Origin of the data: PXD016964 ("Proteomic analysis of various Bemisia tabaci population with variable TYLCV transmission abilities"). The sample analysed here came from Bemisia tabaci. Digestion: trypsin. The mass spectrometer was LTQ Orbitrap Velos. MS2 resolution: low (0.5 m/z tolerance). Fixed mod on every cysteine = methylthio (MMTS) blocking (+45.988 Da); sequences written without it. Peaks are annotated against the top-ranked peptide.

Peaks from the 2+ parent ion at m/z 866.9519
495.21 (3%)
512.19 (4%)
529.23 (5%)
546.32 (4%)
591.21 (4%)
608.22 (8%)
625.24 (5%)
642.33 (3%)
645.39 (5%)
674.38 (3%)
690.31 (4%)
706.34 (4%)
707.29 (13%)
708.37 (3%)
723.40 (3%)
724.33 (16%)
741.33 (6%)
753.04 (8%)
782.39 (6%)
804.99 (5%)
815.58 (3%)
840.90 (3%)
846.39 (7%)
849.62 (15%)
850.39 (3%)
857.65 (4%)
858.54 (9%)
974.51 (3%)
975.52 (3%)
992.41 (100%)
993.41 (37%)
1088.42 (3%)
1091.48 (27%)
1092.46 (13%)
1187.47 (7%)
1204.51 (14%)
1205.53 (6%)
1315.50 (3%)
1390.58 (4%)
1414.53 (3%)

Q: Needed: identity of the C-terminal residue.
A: Lysine [K].

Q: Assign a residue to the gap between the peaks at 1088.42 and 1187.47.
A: The residue matching the gap of 99.05 is valine (V), residue mass 99.07.

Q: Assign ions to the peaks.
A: b5-NH3 at 512.19, b6-NH3 at 625.24, b6 at 642.33, y6 at 645.39, b7-H2O at 723.40, b7-NH3 at 724.33, b7 at 741.33, y14++ at 753.04, y7 at 782.39, y9-H2O at 974.51, y9 at 992.41, y9 isotope at 993.41, b10 at 1088.42, y10 at 1091.48, y10 isotope at 1092.46, b11 at 1187.47, y11 at 1204.51, y11 isotope at 1205.53, y13 at 1390.58, b13 at 1414.53

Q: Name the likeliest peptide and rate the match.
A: NNNGEIVPLHVQVGDK
Match confidence: 99%

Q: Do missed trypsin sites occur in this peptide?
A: Zero.

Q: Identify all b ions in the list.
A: b6, b7, b10, b11 and b13.